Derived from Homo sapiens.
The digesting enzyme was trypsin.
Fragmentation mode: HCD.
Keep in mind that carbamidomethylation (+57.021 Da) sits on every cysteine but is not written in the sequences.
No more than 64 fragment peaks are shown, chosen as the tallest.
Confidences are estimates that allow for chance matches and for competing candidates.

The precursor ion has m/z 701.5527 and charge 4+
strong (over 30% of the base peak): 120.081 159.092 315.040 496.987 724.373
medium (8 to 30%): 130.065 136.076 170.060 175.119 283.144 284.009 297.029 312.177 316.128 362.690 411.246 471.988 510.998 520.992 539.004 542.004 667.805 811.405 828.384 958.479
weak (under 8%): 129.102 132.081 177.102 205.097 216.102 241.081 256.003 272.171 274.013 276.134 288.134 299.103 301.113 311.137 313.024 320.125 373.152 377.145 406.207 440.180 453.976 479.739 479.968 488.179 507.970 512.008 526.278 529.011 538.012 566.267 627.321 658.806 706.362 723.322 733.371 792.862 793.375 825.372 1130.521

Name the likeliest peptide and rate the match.
1. FYEEEENGGVWEGFGDFSPTDVHR (confidence 0.99)

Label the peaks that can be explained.
120.081,Imm-F
136.076,Imm-Y
159.092,Imm-W
175.119,y1
177.102,internal GF-CO
205.097,internal GF
283.144,a2
288.134,internal WE-CO
301.113,internal ENG
311.137,b2
312.177,y2
316.128,internal WE
320.125,internal FGD
362.690,y6^2
373.152,internal WEG
377.145,internal GFGD
406.207,y7^2
411.246,y3
440.180,b3
479.739,y8^2
526.278,y4
627.321,y5
658.806,y12-H2O^2
667.805,y12^2
706.362,y6-H2O
723.322,y13-H2O^2
724.373,y6
811.405,y7
825.372,y14^2
958.479,y8
1130.521,y10

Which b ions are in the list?
b2 and b3.

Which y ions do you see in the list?
y1, y2, y3, y4, y5, y6, y7, y8, y10, y12 and y14.

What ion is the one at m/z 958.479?
Ion y8 is the peak at m/z 958.479: the last 8 residues (FSPTDVHR), charge 1+.

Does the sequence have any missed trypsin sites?
It has none.